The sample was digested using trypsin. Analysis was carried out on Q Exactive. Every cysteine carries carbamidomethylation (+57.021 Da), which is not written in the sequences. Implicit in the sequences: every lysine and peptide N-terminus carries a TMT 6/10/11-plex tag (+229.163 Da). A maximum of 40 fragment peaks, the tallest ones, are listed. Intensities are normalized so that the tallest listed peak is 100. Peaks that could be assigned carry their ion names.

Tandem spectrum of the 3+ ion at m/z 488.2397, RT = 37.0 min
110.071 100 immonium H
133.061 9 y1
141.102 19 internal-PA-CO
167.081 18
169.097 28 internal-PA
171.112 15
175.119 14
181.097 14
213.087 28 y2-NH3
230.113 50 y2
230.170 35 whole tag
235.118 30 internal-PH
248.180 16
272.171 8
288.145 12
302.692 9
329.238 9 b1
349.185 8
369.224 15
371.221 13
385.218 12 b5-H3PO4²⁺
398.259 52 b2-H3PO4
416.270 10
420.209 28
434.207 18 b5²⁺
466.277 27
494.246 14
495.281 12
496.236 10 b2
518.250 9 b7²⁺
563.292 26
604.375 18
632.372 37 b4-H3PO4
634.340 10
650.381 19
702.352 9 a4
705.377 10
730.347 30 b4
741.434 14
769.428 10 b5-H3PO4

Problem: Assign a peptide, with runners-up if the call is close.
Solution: VS[Phospho]PHHPAPTPN [very strong]